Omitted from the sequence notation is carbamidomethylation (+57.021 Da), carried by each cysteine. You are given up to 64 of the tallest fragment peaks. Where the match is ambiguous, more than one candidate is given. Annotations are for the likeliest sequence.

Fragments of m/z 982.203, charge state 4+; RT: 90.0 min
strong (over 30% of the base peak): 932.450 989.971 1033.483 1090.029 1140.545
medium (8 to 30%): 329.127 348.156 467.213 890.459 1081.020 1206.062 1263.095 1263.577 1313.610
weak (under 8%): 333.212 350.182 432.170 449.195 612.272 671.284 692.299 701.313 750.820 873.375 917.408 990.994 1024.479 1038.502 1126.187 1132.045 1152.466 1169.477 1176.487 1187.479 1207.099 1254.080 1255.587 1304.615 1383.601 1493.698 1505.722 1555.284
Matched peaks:
y19++	1033.483
y18++	989.971
y21++	1140.545
y20++	1090.029
y17++	932.450
b3-H2O	348.156
y24++	1313.610
y22++	1206.062
y20-H2O++	1081.020
y8	890.459
b4	467.213
y23++	1263.095
y11	1255.587
b10	1187.479
y21-NH3++	1132.045
y23-H2O++	1254.080
b4-H2O	449.195
b5-H2O	612.272
b7	873.375
y19-H2O++	1024.479
y13	1505.722
y3	333.212
y24-H2O++	1304.615
b12-H2O	1383.601
b10-H2O	1169.477
ID: TTYTYDQADQLTNMTLSN[+0.9840]GTSILHSYDKEGNEVSK, probability 90%
Explained intensity: 83% | Bond coverage: 15 of 34 | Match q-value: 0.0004 | Protein: tRNA nuclease WapA (wapA, Q07833) | Position in protein: 1653-1687 | Taxon: Bacillus subtilis | Measured neutral mass: 3924.783 Da

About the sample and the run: Species listed for the study: Escherichia coli and Bacillus subtilis subsp. subtilis 6051-HGW. Recorded for this sample: strain: ATCC 6051; material: cells; medium: Bacillus minimal medium with glucose; treatment: glucose-2-13C labeling; dose: 0% 13C2 glucose (natural abundance). Proteins were cut into peptides with trypsin. Note that the data were acquired on Q Exactive Plus with HCD fragmentation.